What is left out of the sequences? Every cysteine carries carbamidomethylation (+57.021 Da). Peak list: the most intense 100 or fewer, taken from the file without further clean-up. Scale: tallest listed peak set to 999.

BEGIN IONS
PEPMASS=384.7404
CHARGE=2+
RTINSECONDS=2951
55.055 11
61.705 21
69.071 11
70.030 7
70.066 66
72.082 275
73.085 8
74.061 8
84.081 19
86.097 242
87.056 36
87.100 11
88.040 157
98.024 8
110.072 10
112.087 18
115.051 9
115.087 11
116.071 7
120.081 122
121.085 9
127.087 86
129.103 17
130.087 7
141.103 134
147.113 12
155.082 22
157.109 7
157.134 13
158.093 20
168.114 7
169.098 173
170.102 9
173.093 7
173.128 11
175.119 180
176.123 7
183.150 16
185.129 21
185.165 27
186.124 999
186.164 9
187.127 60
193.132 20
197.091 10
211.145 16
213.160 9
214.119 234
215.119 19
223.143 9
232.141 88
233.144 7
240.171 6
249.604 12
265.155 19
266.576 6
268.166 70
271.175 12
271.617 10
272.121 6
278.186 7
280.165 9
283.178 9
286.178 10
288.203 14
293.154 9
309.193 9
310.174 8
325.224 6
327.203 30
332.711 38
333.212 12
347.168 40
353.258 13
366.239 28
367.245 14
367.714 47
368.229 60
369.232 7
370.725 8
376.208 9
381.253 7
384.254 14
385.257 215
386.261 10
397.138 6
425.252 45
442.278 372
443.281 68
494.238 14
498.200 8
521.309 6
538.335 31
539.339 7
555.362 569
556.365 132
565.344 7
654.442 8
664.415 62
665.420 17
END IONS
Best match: NVLGPLR (0.95)
Modified residues: none; Molecular formula: C34H61N11O9; Monoisotopic mass: 767.4654 Da; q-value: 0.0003; Protein's organism: Segatella baroniae
Fragment ions:
- immonium P, 70.066
- immonium V, 72.082
- immonium V 13C, 73.085
- immonium L/I, 86.097
- a1, 87.056
- immonium L/I 13C, 87.100
- immonium R-NH3, 112.087
- int GP-CO, 127.087
- int GP, 155.082
- y1-H2O, 157.109
- y1-NH3, 158.093
- y1, 175.119
- y1 13C, 176.123
- int PL-CO, 183.150
- int VL-CO, 185.165
- a2, 186.124
- a2 13C, 187.127
- b2-NH3, 197.091
- int PL, 211.145
- int VL, 213.160
- b2, 214.119
- int LGP, 268.166
- y2-NH3, 271.175
- y5^2+, 278.186
- y2, 288.203
- b3-H2O, 309.193
- b3-NH3, 310.174
- b3, 327.203
- y3-H2O, 367.245
- y3-NH3, 368.229
- y3-NH3 13C, 369.232
- int LGPL, 381.253
- y4-NH3, 425.252
- y4, 442.278
- y4 13C, 443.281
- y5-NH3, 538.335
- y5-NH3 13C, 539.339
- y5, 555.362
- y5 13C, 556.365

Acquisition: In terms of species, the sample is from Segatella baroniae B14. Conditions of this sample: strain: B14; material: cells; medium: M2-B. Peptides were produced with trypsin as the protease. Acquisition details: instrument Q Exactive HF, fragmentation HCD.